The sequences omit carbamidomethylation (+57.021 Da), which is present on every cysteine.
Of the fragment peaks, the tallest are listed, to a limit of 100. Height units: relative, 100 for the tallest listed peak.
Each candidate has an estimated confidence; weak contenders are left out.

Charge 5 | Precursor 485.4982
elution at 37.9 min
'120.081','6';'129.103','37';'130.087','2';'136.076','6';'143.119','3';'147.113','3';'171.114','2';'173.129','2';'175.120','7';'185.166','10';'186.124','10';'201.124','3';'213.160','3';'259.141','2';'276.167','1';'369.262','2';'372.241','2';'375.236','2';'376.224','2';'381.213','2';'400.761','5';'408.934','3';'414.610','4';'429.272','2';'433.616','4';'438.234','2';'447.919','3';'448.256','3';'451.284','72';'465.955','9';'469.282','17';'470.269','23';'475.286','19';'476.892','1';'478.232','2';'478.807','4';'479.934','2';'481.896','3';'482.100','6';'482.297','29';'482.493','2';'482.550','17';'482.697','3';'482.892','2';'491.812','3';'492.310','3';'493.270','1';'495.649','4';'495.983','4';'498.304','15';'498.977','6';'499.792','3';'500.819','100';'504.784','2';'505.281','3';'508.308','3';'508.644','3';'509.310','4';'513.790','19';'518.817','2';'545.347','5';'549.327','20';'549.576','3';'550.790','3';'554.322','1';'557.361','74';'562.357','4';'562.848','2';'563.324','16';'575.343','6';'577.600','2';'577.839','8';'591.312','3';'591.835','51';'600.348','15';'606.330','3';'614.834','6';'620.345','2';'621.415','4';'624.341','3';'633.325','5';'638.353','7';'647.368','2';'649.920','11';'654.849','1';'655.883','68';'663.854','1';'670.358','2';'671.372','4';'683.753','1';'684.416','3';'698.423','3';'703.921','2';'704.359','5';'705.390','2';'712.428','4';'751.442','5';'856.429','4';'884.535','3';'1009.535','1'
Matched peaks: int. GI-CO (143.119) | int. GI (171.114) | int. VT-CO (173.129) | y1+ (175.120) | a2+ (185.166) | int. GK (186.124) | int. VT (201.124) | b2+ (213.160) | y2-NH3+ (259.141) | y2+ (276.167) | b3+ (369.262) | y3+ (375.236) | y7++ (400.761) | y11+++ (414.610) | y12+++ (433.616) | y8++ (451.284) | b8++ (470.269) | b13+++ (475.286) | p-H2O^5 (481.896) | p-H2O^5 isotope (482.100) | y9-H2O++ (491.812) | y9-NH3++ (492.310) | y14+++ (495.649) | y14+++ isotope (495.983) | b4+ (498.304) | y9++ (500.819) | b9-H2O++ (504.784) | b9-NH3++ (505.281) | b14+++ (508.308) | b14+++ isotope (508.644) | b9++ (513.790) | y5+ (545.347) | b10-H2O++ (554.322) | y10++ (557.361) | b10++ (563.324) | b11++ (591.835) | b12-NH3++ (647.368) | y12++ (649.920) | b12++ (655.883) | b19+++ (683.753) | y6-NH3+ (684.416) | b13++ (712.428) | y8-NH3+ (884.535)
Peptide candidates:
* VIREVRADSVGKLVTVRGIVTR (confidence 99%)
Calculated monoisotopic mass: 2422.4496 Da; Precursor mass error: +2.1 ppm; Intensity explained: 66%; Bonds covered: 15 of 21; Taxon: Homo sapiens

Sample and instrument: Organism: Homo sapiens. Enzymatic digestion was performed using trypsin. Ions fragmented via HCD.